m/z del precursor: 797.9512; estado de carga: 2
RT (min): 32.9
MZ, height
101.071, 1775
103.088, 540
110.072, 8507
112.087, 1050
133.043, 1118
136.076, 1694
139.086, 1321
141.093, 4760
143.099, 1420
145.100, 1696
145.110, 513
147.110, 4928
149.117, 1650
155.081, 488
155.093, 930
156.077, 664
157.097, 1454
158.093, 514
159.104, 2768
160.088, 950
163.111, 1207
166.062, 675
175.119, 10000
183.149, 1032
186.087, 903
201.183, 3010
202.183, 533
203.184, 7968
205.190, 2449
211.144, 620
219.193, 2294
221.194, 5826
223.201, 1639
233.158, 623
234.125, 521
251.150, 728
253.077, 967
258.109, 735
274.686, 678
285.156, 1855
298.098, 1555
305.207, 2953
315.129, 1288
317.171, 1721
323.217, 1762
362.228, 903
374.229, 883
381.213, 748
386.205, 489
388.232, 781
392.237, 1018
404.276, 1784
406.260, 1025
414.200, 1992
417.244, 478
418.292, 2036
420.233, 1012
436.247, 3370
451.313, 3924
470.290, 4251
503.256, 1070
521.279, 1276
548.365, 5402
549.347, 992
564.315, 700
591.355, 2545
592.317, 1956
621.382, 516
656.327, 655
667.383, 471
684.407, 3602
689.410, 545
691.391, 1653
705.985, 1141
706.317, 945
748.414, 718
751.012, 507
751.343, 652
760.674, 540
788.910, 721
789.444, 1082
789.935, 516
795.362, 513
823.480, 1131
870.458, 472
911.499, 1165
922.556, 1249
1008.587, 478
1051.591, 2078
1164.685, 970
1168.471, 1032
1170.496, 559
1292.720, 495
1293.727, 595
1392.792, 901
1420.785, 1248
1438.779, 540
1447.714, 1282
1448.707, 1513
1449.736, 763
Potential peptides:
1) VGQEIEVRPGIIER (very strong)
Elemental formula: C69H119N21O22
Precursor error: +2.5 ppm
Matched intensity: 28%
Cleavages seen: 8 of 13
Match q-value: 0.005
Precursor neutral mass: 1593.888 Da
Residues the ladder does not order: I5-E6, V7-R8, P9-I11, I12-E13
Peak annotations:
| m/z | ion |
|---|---|
| 101.07 | imm(Q) |
| 112.09 | imm(R-NH3) |
| 139.09 | b2-H2O |
| 157.10 | b2 |
| 158.09 | y1-NH3 |
| 175.12 | y1 |
| 285.16 | b3 |
| 315.13 | internal-GQE |
| 386.21 | a4 |
| 414.20 | b4 |
| 417.24 | y3 |
| 470.29 | y8^2+ |
| 591.36 | y10^2+ |
| 656.33 | b6 |
| 667.38 | y6-NH3 |
| 684.41 | y6 |
| 748.41 | y13^2+ |
| 789.44 | prec-NH3^2+ |
| 823.48 | y7-NH3 |
| 911.50 | b8 |
| 922.56 | y8-NH3 |
| 1051.59 | y9-NH3 |
| 1164.69 | y10-NH3 |
| 1292.72 | y11-H2O |
| 1293.73 | y11-NH3 |
| 1392.79 | a13 |
| 1420.79 | b13 |

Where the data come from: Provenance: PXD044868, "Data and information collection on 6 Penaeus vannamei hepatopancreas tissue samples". The sample is from Penaeus vannamei. Sample conditions: material: hepatopancreas; treatment: white spot syndrome virus infection; time: 12 h post infection. The enzyme used for digestion was trypsin. The experiment used Q Exactive HF as its mass spectrometer.